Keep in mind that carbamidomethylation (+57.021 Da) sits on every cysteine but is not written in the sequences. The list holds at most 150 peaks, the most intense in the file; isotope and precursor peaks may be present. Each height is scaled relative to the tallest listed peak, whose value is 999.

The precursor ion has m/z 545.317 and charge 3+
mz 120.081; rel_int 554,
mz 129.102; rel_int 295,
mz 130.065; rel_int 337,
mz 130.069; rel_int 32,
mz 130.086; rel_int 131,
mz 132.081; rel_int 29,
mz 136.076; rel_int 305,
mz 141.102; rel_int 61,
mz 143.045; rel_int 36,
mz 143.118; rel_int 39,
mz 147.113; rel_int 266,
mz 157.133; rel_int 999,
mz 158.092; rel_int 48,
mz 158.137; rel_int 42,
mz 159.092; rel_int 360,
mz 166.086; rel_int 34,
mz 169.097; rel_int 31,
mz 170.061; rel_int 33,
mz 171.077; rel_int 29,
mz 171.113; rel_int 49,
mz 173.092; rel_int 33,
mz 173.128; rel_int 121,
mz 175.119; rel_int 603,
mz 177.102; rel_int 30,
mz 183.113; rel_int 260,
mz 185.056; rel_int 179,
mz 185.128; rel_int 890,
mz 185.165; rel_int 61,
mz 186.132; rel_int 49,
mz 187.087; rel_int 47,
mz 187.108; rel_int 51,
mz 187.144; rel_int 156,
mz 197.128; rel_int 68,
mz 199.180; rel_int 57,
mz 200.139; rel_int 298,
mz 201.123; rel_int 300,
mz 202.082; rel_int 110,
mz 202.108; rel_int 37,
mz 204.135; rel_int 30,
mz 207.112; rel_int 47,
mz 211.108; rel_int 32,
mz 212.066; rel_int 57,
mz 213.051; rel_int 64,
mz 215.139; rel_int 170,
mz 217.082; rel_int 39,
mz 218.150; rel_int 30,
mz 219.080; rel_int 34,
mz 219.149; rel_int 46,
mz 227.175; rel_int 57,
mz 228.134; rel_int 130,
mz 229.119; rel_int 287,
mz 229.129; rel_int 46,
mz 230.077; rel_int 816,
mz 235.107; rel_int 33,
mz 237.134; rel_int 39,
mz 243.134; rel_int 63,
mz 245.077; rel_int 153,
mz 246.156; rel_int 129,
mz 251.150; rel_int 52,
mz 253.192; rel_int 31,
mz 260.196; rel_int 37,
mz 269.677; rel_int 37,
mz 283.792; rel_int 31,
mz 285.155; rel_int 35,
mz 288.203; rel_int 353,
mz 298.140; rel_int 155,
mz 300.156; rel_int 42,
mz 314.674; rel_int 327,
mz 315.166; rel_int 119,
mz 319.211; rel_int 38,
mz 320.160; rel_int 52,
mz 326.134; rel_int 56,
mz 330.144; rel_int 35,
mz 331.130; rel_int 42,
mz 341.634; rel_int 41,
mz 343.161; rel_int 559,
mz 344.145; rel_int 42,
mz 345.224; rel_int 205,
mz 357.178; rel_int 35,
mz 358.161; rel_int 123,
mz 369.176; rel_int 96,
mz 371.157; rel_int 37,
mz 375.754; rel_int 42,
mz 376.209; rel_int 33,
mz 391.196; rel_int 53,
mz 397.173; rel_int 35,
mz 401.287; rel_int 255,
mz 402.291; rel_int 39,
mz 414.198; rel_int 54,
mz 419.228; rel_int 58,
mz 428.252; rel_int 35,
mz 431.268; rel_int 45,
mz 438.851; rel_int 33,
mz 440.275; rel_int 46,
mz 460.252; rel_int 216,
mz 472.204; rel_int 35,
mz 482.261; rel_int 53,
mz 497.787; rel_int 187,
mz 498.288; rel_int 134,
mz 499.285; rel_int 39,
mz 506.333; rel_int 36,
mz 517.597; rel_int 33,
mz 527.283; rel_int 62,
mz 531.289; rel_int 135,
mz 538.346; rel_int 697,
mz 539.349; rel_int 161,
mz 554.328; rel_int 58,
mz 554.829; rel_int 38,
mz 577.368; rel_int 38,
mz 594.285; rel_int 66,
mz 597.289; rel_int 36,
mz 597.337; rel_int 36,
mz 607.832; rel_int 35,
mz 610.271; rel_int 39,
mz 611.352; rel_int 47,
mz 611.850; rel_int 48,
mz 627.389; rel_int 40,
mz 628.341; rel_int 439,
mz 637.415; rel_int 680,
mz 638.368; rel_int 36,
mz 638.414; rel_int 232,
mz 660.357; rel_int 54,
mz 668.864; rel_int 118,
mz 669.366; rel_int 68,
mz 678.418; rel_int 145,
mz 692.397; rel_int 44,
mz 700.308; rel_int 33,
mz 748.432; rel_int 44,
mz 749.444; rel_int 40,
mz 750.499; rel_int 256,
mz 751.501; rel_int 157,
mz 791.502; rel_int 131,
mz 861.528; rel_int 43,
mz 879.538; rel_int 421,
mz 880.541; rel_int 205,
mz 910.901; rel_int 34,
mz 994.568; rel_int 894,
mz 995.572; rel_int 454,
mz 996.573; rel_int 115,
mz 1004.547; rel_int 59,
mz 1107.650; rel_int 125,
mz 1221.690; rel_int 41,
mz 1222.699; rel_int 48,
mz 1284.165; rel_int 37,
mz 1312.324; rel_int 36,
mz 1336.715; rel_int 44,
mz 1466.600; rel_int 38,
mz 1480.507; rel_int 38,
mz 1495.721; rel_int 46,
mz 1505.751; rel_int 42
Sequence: IALDNIDEIVHIIR
Conf.: 99%
Modifications: none
Calculated mass: 1632.9199 Da
Bonds covered: 12 of 13
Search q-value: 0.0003
Order taken from the database: I1-A2
Fragment assignments: 157.133 (a2+), 158.092 (y1-NH3+), 158.137 (a2+ isotope), 175.119 (y1+), 185.128 (b2+), 186.132 (b2+ isotope), 199.180 (int. II-CO), 200.139 (int. NI-CO), 201.123 (int. LD-CO), 202.082 (int. DN-CO), 215.139 (int. EI-CO), 217.082 (int. DE-CO), 227.175 (int. II), 228.134 (int. NI), 229.119 (int. LD), 230.077 (int. DN), 237.134 (int. VH), 243.134 (int. EI), 245.077 (int. DE), 251.150 (int. HI), 269.677 (y4++), 288.203 (y2+), 300.156 (int. ALD), 319.211 (y5++), 343.161 (int. LDN), 358.161 (int. IDE), 375.754 (y6++), 401.287 (y3+), 402.291 (y3+ isotope), 414.198 (int. ALDN), 431.268 (y7-H2O++), 440.275 (y7++), 472.204 (int. NIDE), 497.787 (y8++), 498.288 (y8++ isotope), 499.285 (a5+), 527.283 (b5+), 538.346 (y4+), 539.349 (y4+ isotope), 554.328 (y9++), 554.829 (y9++ isotope), 611.352 (y10++), 611.850 (y10++ isotope), 637.415 (y5+), 638.414 (y5+ isotope), 660.357 (y11-NH3++), 668.864 (y11++), 669.366 (y11++ isotope), 750.499 (y6+), 751.501 (y6+ isotope), 861.528 (y7-H2O+), 879.538 (y7+), 880.541 (y7+ isotope), 994.568 (y8+), 995.572 (y8+ isotope), 996.573 (y8+ 2nd isotope), 1107.650 (y9+), 1221.690 (y10+), 1222.699 (y10+ isotope), 1336.715 (y11+)

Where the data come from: The digestion used trypsin. The fragmentation method was HCD, and the measurements were made on Q Exactive.